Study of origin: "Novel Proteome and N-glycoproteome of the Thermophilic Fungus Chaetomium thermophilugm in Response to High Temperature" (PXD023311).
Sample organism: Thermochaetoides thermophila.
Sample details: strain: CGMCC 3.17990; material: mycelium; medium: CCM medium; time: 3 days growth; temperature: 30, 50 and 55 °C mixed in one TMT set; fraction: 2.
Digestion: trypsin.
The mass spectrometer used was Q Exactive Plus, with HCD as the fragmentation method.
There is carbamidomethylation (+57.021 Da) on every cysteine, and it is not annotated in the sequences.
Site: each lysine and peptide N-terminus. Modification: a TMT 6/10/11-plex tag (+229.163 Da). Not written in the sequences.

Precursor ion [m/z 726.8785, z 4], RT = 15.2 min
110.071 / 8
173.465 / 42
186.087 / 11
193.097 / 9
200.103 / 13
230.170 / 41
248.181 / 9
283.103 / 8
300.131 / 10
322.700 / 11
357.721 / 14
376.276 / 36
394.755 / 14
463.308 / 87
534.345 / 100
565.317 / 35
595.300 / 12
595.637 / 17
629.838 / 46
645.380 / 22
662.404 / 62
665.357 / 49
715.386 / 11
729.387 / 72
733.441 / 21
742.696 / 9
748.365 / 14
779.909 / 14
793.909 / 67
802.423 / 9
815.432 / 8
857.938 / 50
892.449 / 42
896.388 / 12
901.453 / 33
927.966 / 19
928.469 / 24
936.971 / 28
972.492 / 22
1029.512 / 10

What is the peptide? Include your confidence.
* SNKPEDEAQEQSAANNAQASK (99%)

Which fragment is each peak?
186.09 [internal-AN], 200.10 [internal-AQ], 230.17 [cleaved tag], 300.13 [internal-ANN], 322.70 [y4-H2O 2+], 376.28 [y1], 394.76 [b3 2+], 463.31 [y2], 534.35 [y3], 565.32 [b6 2+], 629.84 [b7 2+], 645.38 [y4-NH3], 662.40 [y4], 665.36 [b8 2+], 729.39 [b9 2+], 733.44 [y5], 793.91 [b10 2+], 857.94 [b11 2+], 892.45 [b12-H2O 2+], 901.45 [b12 2+], 927.97 [b13-H2O 2+], 928.47 [b13-H2O 2+ isotope], 936.97 [b13 2+], 972.49 [b14 2+], 1029.51 [b15 2+]

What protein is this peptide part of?
ATP-dependent RNA helicase (CTHT_0015380, G0S1Z3, Chaetomium thermophilum), residues 95 to 115.